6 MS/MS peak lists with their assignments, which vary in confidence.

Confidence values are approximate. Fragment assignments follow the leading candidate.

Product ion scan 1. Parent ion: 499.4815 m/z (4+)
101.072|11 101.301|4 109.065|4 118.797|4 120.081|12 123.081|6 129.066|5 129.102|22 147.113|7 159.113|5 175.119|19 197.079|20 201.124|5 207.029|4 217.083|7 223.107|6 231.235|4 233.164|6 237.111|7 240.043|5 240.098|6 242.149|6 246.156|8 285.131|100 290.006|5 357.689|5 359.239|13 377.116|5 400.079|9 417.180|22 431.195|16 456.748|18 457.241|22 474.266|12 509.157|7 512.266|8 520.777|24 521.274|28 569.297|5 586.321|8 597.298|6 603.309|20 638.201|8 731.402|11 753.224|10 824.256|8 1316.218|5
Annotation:
y1 +R: 175.119
y2 +A: 246.156
y3 +L: 359.239
y4 +D: 474.266
y5 +E: 603.309
y6 +K: 731.402
y10^2: 586.321
b4: 509.157
b5 +E: 638.201
b6 +D: 753.224
b7 +A: 824.256
y4-17: 457.241
y6-17^2: 357.689
y8-18^2: 456.748
y9-18^2: 520.777
y9-17^2: 521.274
imm(Q): 101.072
Candidate: LNDLEDALQQAKEDLAR with an iron(III) ion in place of three protons (+52.911 Da) (unlocalised)
Chance of being right: 0.90

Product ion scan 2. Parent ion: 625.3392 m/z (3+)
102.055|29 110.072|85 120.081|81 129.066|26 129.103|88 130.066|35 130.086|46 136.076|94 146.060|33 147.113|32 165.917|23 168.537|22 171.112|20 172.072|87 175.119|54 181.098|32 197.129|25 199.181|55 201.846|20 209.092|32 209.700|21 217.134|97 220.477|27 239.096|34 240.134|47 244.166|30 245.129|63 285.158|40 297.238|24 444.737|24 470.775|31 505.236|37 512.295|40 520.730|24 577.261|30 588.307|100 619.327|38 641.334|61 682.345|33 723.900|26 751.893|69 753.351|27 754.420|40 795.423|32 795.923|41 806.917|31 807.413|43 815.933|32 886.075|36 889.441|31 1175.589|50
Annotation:
y1 +R: 175.119
y9: 1175.589
y9^2: 588.307
y11^2 +ST: 682.345
y13^2 +II: 795.423
b2 +GN: 172.072
b3 +I: 285.158
b14^2: 806.917
y2-17: 245.129
precursor-18^3: 619.327
imm(E): 102.055
y13^2 iso1: 795.923
b14^2 iso1: 807.413
Candidate: GNIIISTPEKW[Dioxidation]DILSR
Chance of being right: 0.35

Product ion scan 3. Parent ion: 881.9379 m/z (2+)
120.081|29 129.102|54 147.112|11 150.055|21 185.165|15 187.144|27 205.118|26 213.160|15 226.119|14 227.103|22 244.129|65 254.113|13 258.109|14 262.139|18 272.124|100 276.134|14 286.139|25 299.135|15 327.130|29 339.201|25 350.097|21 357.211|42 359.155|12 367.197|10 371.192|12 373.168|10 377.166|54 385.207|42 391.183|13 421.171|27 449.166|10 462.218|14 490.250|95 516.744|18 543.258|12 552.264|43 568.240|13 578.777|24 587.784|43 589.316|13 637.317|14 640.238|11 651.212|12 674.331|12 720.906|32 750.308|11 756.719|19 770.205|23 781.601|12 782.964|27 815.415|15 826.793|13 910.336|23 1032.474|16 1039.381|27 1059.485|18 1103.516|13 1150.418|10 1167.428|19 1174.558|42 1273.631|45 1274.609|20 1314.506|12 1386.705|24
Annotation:
y2 +VS: 205.118
y3 +G: 262.139
y4 +N[Deamidated]: 377.166
y5 +L: 490.250
y6 +V: 589.316
b6: 674.331
b9 +TQE: 1032.474
b9^2: 516.744
b10 +A: 1103.516
b10^2: 552.264
b11 +A: 1174.558
b11^2: 587.784
b12 +V: 1273.631
b12^2: 637.317
b13 +L: 1386.705
y3-18: 244.129
y4-18: 359.155
b10-18^2: 543.258
b11-18^2: 578.777
a2: 187.144
int(EAA-18): 254.113
int(EAA): 272.124
int(LN[Deamidated]G): 286.139
int(EAAV): 371.192
int(VLN[Deamidated]G): 385.207
Candidate: TLKEDSTQEAAVLN[Deamidated]GVS
Chance of being right: 0.99
Molecular formula: C73H123N19O31 | Mass error: -1.1 ppm | Matched intensity: 52% | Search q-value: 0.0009

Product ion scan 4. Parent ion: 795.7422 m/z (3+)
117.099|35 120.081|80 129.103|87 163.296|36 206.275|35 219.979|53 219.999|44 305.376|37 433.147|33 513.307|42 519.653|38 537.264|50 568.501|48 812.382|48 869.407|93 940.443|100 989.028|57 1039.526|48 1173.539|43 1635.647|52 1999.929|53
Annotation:
y4: 537.264
y6 +FQ: 812.382
y7 +G: 869.407
y8 +A: 940.443
y9 +V: 1039.526
a2: 129.103
imm(F): 120.081
Candidate: GVQYLNEIKDSVVAGFQW[Dioxidation]ATK
Chance of being right: 0.40

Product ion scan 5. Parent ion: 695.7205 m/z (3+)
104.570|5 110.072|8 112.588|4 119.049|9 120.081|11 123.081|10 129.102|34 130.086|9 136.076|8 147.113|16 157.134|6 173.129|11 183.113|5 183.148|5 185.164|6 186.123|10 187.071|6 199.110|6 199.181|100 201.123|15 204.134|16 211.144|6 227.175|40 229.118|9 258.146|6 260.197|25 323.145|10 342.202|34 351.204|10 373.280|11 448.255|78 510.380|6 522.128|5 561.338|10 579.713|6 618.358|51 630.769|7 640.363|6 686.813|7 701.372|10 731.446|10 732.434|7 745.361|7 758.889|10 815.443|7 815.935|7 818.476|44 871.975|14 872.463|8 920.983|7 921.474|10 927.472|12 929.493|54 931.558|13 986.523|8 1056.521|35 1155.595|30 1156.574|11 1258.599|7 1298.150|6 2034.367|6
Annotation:
y1 +K: 147.113
y2 +L: 260.197
y3 +L: 373.280
y12^2: 701.372
y13^2 +D: 758.889
y14^2 +I: 815.443
y15^2 +L: 871.975
y16^2 +D: 929.493
b2 +II: 227.175
b3 +D: 342.202
y1-18: 129.102
y1-17: 130.086
y16-17^2: 920.983
a2: 199.181
Candidate: IIDLIDREQGGDC[Carbamidomethyl]LLLLK isolated at M+1
Chance of being right: 0.90
Molecular formula: C91H158N24O29S | Matched intensity: 39% | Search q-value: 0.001

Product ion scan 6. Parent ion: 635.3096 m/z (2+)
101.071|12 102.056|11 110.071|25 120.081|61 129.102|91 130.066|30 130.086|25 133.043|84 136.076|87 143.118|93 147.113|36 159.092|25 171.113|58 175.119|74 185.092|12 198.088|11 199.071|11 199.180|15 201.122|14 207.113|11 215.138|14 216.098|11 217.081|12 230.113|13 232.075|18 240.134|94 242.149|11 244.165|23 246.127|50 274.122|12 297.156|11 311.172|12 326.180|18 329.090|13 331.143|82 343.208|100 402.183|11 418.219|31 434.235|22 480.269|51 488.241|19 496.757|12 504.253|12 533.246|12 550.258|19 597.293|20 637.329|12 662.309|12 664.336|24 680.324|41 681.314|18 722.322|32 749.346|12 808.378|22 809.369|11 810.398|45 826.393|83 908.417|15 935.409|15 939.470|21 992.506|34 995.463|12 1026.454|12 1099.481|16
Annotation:
y1 +R: 175.119
y3 +PA: 343.208
y4 +H: 480.269
y7 +GAW[Dioxidation]: 826.393
y8 +I: 939.470
y9^2 +C[Carbamidomethyl]: 550.258
b2 +VA: 171.113
b3 +C[Carbamidomethyl]: 331.143
y3-17: 326.180
y5-17: 681.314
y7-17: 809.369
a2: 143.118
int(IGA): 242.149
int(AC[Carbamidomethyl]IG): 402.183
imm(H): 110.071
imm(C(cam)): 133.043
imm(W): 159.092
Candidate: VAC[Carbamidomethyl]IGAW[Dioxidation]HPAR
Chance of being right: 0.85
Molecular formula: C55H84N18O15S | Mass error: -3.0 ppm | Matched intensity: 41% | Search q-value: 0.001

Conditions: The sample material stems from Mus musculus. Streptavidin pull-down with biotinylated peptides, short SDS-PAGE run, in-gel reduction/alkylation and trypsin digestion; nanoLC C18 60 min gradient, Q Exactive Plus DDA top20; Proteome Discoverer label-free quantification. The enzyme used for digestion was trypsin. The technique used to fragment the peptides was HCD.